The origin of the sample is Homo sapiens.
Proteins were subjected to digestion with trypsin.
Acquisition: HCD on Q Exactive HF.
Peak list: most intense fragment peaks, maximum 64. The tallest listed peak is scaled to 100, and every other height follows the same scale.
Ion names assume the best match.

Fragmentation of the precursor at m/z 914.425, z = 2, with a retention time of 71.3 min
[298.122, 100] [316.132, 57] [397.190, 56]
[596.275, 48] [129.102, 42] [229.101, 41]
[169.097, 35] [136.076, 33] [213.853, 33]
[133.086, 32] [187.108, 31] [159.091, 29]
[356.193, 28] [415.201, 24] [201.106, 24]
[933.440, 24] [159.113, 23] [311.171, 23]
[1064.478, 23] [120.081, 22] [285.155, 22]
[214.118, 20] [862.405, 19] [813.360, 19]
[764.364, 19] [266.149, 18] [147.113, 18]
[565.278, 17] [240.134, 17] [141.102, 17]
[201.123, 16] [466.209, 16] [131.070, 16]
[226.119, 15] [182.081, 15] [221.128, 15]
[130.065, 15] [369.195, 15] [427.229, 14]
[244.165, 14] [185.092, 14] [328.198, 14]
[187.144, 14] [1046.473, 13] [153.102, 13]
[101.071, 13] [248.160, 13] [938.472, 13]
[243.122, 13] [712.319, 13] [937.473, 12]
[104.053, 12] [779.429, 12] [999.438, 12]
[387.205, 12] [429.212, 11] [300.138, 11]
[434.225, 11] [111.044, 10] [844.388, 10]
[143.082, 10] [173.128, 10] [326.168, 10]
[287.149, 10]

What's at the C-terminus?
Y (tyrosine).

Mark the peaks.
298.12 -> PMS-H2O internal, 316.13 -> PMS internal, 397.19 -> MPAP internal, 596.28 -> y5, 136.08 -> immonium Y, 356.19 -> b5, 415.20 -> PMSV internal, 933.44 -> b12, 1064.48 -> b13, 285.16 -> b4, 214.12 -> b3, 862.41 -> b11, 764.36 -> y7, 266.15 -> PAP internal, 182.08 -> y1, 427.23 -> b6, 328.20 -> a5, 1046.47 -> b13-H2O, 104.05 -> immonium M, 300.14 -> AMP internal, 844.39 -> b11-H2O, 143.08 -> b2

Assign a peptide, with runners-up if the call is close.
AAAAAAGGGYTAMPAPMSVY (confident, 99%)

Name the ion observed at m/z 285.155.
Ion: b4. m/z: 285.155. Corresponds to the first 4 residues (AAAA), charge 1+.

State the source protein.
Forkhead box protein C1 (FOXC1, Q12948), residues 28 to 47.

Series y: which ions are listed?
y1, y5 and y7.

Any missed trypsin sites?
Count: 0.